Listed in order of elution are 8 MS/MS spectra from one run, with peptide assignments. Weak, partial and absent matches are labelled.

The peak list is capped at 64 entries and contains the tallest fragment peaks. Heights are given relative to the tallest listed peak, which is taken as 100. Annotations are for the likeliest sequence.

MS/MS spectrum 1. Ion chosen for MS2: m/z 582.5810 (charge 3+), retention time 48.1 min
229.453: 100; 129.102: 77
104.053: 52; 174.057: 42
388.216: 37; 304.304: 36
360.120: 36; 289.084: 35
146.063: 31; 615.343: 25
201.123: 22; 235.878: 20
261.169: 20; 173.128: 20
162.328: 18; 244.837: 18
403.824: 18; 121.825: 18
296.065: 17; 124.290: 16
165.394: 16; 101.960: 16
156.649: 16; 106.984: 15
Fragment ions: nothing assigned
Potential peptides: none found

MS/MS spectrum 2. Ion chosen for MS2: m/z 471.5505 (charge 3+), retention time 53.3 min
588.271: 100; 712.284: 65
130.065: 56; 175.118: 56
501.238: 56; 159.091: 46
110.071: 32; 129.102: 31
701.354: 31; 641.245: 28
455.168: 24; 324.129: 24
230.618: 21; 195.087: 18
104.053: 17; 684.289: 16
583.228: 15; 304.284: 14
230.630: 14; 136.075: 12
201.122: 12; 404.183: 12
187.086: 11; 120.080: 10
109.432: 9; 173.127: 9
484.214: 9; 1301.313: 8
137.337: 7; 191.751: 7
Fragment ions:
- 104.053: immonium M
- 110.071: immonium H
- 159.091: immonium W
- 173.127: int(IS-CO)
- 175.118: y1
- 195.087: b2
- 201.122: int(IS)
- 324.129: b3
- 404.183: y3
- 455.168: b4
- 484.214: y4-NH3
- 501.238: y4
- 588.271: y5
- 641.245: b5
- 684.289: a6
- 701.354: y6
- 712.284: b6
Potential peptides: {"HGEMWAISPNDR": 0.99}
Mods: none
Molecular formula: C60H89N19O19S
Theoretical neutral mass: 1411.6303 Da
Organism: Homo sapiens
Stretches of unproven order: H1-G2, N10-D11

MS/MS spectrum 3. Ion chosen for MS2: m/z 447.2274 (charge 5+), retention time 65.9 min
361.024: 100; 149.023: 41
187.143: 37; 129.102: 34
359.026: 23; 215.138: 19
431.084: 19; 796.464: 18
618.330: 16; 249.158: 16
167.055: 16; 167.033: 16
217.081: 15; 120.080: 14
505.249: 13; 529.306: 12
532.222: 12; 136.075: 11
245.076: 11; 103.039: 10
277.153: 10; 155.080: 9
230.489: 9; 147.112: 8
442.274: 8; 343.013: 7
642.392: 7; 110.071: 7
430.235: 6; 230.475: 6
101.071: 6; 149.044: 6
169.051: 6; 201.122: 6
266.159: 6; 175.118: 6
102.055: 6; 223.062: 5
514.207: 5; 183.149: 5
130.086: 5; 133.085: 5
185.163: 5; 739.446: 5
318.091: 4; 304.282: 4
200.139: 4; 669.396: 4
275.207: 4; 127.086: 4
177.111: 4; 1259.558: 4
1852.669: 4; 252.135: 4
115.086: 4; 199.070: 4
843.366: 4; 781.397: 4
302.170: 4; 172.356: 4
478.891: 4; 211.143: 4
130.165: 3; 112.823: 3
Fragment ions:
- 101.071: immonium Q
- 102.055: immonium E
- 115.086: a2
- 129.102: y1-H2O
- 130.086: y1-NH3
- 147.112: y1
- 215.138: y4^2
- 275.207: y2
- 302.170: y6^2
Potential peptides: {"AASELGQQPMTSSDLISSPGKK": 0.60}

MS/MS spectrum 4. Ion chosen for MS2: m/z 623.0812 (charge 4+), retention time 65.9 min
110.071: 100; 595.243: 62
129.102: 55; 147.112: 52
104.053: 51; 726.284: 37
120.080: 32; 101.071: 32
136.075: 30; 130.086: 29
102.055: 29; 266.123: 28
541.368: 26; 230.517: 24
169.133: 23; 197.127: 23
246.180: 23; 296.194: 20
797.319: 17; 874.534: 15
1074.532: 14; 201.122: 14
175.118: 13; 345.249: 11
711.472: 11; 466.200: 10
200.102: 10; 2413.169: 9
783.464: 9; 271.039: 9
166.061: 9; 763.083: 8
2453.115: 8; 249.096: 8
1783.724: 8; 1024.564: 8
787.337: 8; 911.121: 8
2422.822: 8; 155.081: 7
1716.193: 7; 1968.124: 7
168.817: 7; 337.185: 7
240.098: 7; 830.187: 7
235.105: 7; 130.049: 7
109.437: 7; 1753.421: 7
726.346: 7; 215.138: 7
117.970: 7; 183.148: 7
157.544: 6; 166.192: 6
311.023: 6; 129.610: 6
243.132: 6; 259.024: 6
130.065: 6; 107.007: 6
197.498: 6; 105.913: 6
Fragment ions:
- 101.071: immonium Q
- 102.055: immonium E
- 104.053: immonium M
- 110.071: immonium H
- 129.102: y1-H2O
- 130.086: y1-NH3
- 136.075: immonium Y
- 147.112: y1
- 169.133: int(PV-CO)
- 197.127: int(PV)
- 200.102: int(AQ)
- 246.180: y2
- 249.096: b2-NH3
- 266.123: b2
- 296.194: int(PVV)
- 345.249: y3
- 466.200: b4
- 541.368: y5
- 595.243: b5
- 711.472: y7
- 726.284: b6
- 797.319: b7
- 874.534: y8
Potential peptides: {"HQEAEMAQNAVRLHYGLPVVVK": 0.99}
Mods: none
Molecular formula: C110H177N33O31S
Theoretical neutral mass: 2488.3009 Da
Organism: Homo sapiens
Stretches of unproven order: H1-Q2, E3-A4, Q8-H14, G16-L17, P18-V19

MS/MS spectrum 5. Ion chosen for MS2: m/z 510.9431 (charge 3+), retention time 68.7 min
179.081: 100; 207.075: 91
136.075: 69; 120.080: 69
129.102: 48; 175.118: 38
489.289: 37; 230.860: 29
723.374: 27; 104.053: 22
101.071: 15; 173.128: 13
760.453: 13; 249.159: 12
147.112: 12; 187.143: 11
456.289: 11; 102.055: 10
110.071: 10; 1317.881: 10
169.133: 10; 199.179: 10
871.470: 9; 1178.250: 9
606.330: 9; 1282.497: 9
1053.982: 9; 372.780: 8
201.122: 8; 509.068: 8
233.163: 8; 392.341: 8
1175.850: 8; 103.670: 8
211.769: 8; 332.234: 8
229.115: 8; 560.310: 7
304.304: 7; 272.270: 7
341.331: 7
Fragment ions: nothing assigned
Potential peptides: unknown

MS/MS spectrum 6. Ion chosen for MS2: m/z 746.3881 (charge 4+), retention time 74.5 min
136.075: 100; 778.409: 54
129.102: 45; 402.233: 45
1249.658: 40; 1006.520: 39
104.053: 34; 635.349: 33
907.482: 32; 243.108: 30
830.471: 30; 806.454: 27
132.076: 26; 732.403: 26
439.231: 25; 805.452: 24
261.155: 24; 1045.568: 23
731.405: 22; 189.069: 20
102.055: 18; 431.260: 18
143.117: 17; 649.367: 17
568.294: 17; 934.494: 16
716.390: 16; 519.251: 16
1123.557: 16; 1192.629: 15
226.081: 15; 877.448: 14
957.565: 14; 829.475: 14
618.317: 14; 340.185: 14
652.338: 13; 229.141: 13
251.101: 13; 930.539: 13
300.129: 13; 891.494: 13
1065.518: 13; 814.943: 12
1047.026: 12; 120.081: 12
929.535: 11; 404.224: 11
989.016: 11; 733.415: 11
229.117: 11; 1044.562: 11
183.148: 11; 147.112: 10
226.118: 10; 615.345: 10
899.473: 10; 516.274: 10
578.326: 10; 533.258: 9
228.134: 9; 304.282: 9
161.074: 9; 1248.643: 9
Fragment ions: nothing assigned
Potential peptides: unknown

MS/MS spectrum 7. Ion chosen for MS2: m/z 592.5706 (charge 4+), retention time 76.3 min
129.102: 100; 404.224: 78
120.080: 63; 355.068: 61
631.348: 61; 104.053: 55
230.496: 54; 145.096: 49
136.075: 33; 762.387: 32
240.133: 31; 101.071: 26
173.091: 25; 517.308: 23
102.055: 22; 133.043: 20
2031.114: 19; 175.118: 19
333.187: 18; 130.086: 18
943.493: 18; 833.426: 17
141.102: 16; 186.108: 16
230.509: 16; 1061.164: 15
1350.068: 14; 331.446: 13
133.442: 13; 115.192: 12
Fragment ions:
- 104.053: immonium M
- 145.096: a2
- 173.091: b2
- 175.118: y1
- 240.133: int(APA)
- 333.187: y3
- 404.224: y4
- 517.308: y5
- 631.348: y6
- 762.387: y7
- 833.426: y8
Potential peptides: {"TAPAANLASRIPAASAAAMNLASAR": 0.90}
Mods: none
Molecular formula: C99H171N33O32S
Theoretical neutral mass: 2366.2489 Da
Organism: Homo sapiens
Stretches of unproven order: T1-A2, P3-A17, S23-A24

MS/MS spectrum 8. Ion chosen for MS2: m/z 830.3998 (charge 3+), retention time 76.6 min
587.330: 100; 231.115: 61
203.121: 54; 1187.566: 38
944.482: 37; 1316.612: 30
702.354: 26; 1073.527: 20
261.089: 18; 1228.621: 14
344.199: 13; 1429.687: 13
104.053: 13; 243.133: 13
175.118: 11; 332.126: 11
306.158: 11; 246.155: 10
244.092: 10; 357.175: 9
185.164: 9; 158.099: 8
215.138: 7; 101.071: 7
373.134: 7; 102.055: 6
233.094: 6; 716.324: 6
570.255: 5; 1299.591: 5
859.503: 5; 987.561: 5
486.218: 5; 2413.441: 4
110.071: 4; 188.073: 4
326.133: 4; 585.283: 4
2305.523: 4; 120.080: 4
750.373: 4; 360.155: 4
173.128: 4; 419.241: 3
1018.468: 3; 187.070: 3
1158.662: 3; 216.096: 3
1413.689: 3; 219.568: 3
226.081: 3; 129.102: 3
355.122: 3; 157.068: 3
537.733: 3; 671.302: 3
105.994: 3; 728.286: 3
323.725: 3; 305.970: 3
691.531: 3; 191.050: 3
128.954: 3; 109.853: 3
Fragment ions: nothing assigned
Potential peptides: unknown

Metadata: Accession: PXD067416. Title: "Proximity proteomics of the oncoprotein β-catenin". The sample was obtained from Homo sapiens. Sample conditions: strain: HEK293T; material: cells, streptavidin pull-down of biotinylated proteins; treatment: biotin; dose: 500 µM biotin; time: 0.5 h biotin labelling; medium: DMEM with 10% fetal bovine serum. The protein sample was treated with trypsin for digestion. Mass spectrometer: LTQ Orbitrap Velos. Fragmentation method: HCD.